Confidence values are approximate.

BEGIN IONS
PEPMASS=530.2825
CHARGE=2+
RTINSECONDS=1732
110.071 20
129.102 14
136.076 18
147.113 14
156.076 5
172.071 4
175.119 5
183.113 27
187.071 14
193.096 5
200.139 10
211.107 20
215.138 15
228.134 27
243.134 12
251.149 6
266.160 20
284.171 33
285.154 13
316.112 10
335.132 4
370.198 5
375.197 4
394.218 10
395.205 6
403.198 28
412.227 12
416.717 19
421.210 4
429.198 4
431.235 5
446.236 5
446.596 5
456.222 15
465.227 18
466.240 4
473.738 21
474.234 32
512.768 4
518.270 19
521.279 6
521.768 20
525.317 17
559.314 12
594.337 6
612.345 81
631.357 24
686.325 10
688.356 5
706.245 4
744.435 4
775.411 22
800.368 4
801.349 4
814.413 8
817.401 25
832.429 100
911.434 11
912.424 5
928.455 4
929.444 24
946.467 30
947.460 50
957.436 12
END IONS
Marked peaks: 147.113 (y1); 284.171 (y2); 412.227 (y3); 525.317 (y4); 612.345 (y5); 775.411 (y6); 832.429 (y7); 416.717 (y7++); 946.467 (y8); 473.738 (y8++); 228.134 (b2); 285.154 (b3); 129.102 (y1-H2O); 266.160 (y2-H2O); 394.218 (y3-H2O); 395.205 (y3-NH3); 594.337 (y5-H2O); 814.413 (y7-H2O); 928.455 (y8-H2O); 929.444 (y8-NH3); 465.227 (y8-NH3++); 211.107 (b2-NH3); 200.139 (a2); 521.279 (precursor-H2O++); 521.768 (precursor-NH3++); 172.071 (NG internal); 335.132 (NGY internal); 421.210 (GYSL internal); 466.240 (SLQH internal); 110.071 (imm H); 136.076 (imm Y)
Likeliest peptide: LNGYSLQHK (secure)
Mods: none
Chemical formula: C47H74N14O14
Theoretical neutral mass: 1058.5509 Da
Precursor mass error: -0.4 ppm
Bond coverage: 8 of 8
Observed mass: 1058.550 Da
Residues the ladder does not order: none

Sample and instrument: The biological source of the sample is Homo sapiens. The experiment used HCD for fragmentation.